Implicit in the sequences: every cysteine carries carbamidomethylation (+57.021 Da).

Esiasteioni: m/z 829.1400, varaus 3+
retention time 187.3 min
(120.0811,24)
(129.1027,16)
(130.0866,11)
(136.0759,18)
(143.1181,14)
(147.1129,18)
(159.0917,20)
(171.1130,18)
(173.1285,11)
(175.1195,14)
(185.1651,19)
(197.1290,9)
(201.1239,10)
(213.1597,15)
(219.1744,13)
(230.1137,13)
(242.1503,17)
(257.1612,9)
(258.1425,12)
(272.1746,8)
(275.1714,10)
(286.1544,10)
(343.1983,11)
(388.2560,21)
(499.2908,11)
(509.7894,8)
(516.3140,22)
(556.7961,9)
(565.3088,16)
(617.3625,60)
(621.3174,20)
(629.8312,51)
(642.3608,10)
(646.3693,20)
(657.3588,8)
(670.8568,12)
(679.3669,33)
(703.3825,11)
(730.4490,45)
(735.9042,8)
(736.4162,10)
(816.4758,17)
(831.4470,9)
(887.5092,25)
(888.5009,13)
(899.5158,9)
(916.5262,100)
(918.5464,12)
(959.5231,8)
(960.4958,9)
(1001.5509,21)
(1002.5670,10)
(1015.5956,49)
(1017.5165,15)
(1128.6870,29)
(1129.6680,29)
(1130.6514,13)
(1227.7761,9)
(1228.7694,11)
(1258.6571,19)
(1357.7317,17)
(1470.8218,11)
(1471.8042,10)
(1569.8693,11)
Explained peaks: y1 +K at 147.1129, y2 +Q at 275.1714, y3 +L at 388.2560, y4 +Q at 516.3140, y5 +T at 617.3625, y6 +L at 730.4490, y7 +W at 916.5262, y8 +V at 1015.5956, y9 +L at 1128.6870, b2 +GL at 171.1130, b3 +A at 242.1503, b7 at 646.3693, b8 +G at 703.3825, b9 +L at 816.4758, b10 +A at 887.5092, b11 +N at 1001.5509, b12 2+ +Q at 565.3088, b13 +E at 1258.6571, b13 2+ at 629.8312, b14 +V at 1357.7317, b14 2+ at 679.3669, b15 +L at 1470.8218, b15 2+ at 735.9042, b16 +V at 1569.8693, y1-H2O at 129.1027, y1-NH3 at 130.0866, y2-H2O at 257.1612, y2-NH3 at 258.1425, y4-NH3 at 499.2908, b8-H2O 2+ at 343.1983, b12-NH3 2+ at 556.7961, b13-NH3 2+ at 621.3174, b14-NH3 2+ at 670.8568, a2 at 143.1181, VL-CO internal at 185.1651, VL internal at 213.1597, TQ internal at 230.1137, VW internal at 286.1544, W immonium at 159.0917
Likeliest peptide: GLAGPLHGLANQEVLVWLTQLQK
Estimated confidence: 90%
Molecular formula: C114H185N31O31
Calculated monoisotopic mass: 2484.3853 Da
Mass error: +5.2 ppm
Matched intensity: 74%
Cleavages seen: 18 of 22
Neutral mass: 2484.398 Da

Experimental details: The sample material stems from Homo sapiens. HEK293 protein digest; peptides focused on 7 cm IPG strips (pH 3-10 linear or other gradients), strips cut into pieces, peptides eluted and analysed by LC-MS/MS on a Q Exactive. Experimental condition: run type: fraction series; strain: HEK293; material: cells; dose: 250 µg peptide; fraction: 06. The data were collected using HCD fragmentation.